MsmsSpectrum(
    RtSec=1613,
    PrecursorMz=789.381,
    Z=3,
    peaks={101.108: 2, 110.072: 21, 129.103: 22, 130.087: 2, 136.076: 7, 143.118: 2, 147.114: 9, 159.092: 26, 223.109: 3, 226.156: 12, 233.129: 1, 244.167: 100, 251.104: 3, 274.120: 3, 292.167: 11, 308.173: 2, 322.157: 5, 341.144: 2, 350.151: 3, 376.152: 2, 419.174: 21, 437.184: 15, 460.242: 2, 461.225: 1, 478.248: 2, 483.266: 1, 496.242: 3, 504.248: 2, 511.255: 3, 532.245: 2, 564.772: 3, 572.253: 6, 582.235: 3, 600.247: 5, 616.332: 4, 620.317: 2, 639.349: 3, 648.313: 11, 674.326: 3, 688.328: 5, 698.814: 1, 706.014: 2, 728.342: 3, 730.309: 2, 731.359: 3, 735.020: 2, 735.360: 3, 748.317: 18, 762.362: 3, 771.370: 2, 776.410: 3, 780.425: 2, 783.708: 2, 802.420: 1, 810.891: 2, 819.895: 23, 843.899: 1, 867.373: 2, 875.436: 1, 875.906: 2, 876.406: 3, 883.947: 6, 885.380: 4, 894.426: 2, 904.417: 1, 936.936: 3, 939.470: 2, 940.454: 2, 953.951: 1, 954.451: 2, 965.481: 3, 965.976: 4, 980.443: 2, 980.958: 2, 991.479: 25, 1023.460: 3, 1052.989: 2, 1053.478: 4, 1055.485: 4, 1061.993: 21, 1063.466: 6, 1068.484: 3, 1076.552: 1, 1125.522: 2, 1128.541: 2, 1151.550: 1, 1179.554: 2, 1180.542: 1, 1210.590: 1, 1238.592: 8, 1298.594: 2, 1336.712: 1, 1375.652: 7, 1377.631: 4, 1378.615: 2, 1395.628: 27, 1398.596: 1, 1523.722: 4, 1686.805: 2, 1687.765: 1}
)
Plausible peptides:
#1 YSWYKPGADGLHPYDGVTDPK	99%
Modified residues: none
Monoisotopic mass: 2365.1015 Da
Explained intensity: 77%
Backbone bonds with an ion: 16 of 20
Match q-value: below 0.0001
From protein: Periplasmic [NiFe] hydrogenase large subunit (C3Y92_13770, A0A4V0YR16)
Neutral mass: 2365.121 Da
Order taken from the database: G7-D9, G10-L11, T18-D19
Identified fragments: 101.11 [K immonium], 110.07 [H immonium], 129.10 [y1-H2O], 130.09 [y1-NH3], 136.08 [Y immonium], 147.11 [y1], 159.09 [W immonium], 223.11 [a2], 226.16 [y2-H2O], 244.17 [y2], 251.10 [b2], 274.12 [internal-SW], 292.17 [internal-YK], 308.17 [internal-GLH], 322.16 [internal-WY-CO], 350.15 [internal-WY], 376.15 [internal-PYD], 419.17 [b3-H2O], 437.18 [b3], 460.24 [y4], 478.25 [internal-WYK], 496.24 [y9(2+)], 511.26 [internal-PGADGL], 532.25 [internal-PYDGV], 564.77 [y10(2+)], 572.25 [a4], 582.24 [b4-H2O], 600.25 [b4], 616.33 [y6], 688.33 [b12(2+)], 706.01 [y19(3+)], 728.34 [b5], 731.36 [y7], 735.02 [y20(3+)], 735.36 [y20(3+) 13C], 762.36 [y15-H2O(2+)], 771.37 [y15(2+)], 783.71 [p-NH3(3+)], 810.89 [y16-H2O(2+)], 819.90 [y16(2+)], 875.44 [y17-NH3(2+)], 875.91 [b15(2+)], 876.41 [y8-H2O], 883.95 [y17(2+)], 894.43 [y8], 904.42 [b16(2+)], 953.95 [b17(2+)], 954.45 [b17(2+) 13C], 965.48 [y18(2+)], 965.98 [y18(2+) 13C], 991.48 [y9], 1052.99 [b19-H2O(2+)], 1053.48 [b19-NH3(2+)], 1061.99 [b19(2+)], 1068.48 [b9], 1128.54 [y10], 1210.59 [a11], 1238.59 [b11], 1375.65 [b12], 1523.72 [y15-H2O]

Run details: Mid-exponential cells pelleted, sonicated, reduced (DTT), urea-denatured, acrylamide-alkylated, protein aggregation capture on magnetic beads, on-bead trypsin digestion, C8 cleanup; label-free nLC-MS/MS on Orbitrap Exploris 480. Experimental condition: material: cells; genotype: wild type; treatment: electron donor: methanol; dose: 20 mM; medium: sulfate basal medium with cobalt and vitamin B12; time: mid-exponential phase. Digestion: trypsin. Spectra were recorded on Orbitrap Exploris 480 using HCD fragmentation.